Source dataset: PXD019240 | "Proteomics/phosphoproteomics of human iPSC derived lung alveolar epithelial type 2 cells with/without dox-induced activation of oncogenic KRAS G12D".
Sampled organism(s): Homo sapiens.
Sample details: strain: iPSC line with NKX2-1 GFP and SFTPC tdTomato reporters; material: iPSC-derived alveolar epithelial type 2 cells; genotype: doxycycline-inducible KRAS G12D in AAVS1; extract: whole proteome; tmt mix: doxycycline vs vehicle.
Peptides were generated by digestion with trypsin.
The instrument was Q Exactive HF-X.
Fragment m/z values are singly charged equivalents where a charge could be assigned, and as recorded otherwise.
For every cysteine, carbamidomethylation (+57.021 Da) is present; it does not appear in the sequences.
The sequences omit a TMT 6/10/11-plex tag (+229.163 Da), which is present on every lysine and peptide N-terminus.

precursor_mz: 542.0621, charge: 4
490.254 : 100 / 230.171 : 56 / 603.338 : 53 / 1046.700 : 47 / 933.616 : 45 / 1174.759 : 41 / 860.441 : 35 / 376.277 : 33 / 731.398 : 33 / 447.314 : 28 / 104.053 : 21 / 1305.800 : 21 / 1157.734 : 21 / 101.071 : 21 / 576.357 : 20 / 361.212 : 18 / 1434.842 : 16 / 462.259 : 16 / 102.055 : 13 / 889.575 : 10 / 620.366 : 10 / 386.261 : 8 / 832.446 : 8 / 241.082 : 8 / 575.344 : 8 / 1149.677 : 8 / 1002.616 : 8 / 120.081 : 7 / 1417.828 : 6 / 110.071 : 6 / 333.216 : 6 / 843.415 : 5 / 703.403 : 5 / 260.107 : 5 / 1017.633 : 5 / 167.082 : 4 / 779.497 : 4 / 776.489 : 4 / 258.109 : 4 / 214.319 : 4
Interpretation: MEIQEMQLKEAK 0.65; or MELQEMQLKEAK 0.35
These differ only by I and L, which have the same mass.
Neutral mass: 2164.219 Da
Annotated peaks (first sequence): 376.277 y(1); 447.314 y(2); 576.357 y(3); 933.616 y(4); 1046.700 y(5); 1174.759 y(6); 1305.800 y(7); 1434.842 y(8); 361.212 b(1); 490.254 b(2); 603.338 b(3); 731.398 b(4); 860.441 b(5); 1157.734 y(6)-NH3; 1417.828 y(8)-NH3; 843.415 b(5)-NH3; 333.216 a(1); 462.259 a(2); 575.344 a(3); 703.403 a(4); 832.446 a(5); 258.109 int(QE); 260.107 int(MQ); 101.071 imm Q; 102.055 imm E; 104.053 imm M; 230.171 cleaved tag